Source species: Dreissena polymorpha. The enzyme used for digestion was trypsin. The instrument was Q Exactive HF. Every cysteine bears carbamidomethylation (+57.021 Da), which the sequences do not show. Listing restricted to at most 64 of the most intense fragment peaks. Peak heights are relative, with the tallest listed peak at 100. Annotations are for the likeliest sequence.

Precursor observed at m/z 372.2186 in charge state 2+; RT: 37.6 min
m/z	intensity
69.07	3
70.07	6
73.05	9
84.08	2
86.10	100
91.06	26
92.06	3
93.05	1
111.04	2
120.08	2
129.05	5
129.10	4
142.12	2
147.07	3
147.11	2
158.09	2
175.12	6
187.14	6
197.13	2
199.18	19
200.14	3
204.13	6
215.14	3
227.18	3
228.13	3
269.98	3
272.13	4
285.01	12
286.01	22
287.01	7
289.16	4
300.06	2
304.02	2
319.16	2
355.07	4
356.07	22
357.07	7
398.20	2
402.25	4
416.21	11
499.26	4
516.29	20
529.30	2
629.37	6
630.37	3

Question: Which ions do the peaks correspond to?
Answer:
- immonium P, 70.07
- immonium K-NH3, 84.08
- immonium L/I, 86.10
- y1-H2O, 129.10
- y1, 147.11
- a2, 187.14
- b2-H2O, 197.13
- y2, 204.13
- b2, 215.14
- y3, 319.16
- y4-H2O, 398.20
- y4, 416.21
- y5, 529.30

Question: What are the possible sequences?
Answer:
  ITLPDGK (0.98)

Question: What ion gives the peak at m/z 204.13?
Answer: The peak at m/z 204.13 belongs to y2, i.e. the last 2 residues (GK), charge 1+.

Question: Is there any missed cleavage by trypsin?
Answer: Count: 0.

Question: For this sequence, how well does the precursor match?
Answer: +0.2 ppm, based on a calculated m/z of 372.2185.